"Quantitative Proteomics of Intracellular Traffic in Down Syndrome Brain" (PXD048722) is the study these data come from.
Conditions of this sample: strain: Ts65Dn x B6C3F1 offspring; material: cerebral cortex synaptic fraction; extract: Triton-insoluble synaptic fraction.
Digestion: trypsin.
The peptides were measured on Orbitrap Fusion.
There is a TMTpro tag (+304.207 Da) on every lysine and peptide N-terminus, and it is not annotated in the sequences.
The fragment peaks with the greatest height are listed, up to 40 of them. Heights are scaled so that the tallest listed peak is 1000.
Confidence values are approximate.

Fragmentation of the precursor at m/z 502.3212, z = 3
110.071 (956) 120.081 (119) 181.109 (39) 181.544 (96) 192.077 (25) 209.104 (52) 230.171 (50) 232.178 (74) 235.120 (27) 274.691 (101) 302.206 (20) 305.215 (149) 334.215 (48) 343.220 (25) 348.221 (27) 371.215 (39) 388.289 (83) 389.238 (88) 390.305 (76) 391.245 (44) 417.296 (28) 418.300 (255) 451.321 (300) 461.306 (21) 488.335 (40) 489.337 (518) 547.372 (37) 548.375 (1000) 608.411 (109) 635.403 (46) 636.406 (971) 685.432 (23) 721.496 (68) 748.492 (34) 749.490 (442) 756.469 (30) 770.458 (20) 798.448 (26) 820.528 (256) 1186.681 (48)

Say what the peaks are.
451.321 y1, 548.375 y2, 274.691 y2++, 685.432 y3, 343.220 y3++, 756.469 y4, 418.300 b1, 489.337 b2, 636.406 b3, 749.490 b4, 820.528 b5, 390.305 a1, 608.411 a3, 721.496 a4, 181.109 internal AH-CO, 209.104 internal AH, 235.120 internal HP, 110.071 immonium H, 120.081 immonium F, 305.215 tag ion

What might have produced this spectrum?
1) LAFIAHPK, probability 0.99

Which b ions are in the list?
b1, b2, b3, b4 and b5.

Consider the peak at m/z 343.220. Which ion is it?
m/z 343.220 is y3++: the last 3 residues (HPK), charge 2+.

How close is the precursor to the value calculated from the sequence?
Calc. m/z 502.3214, error -0.3 ppm.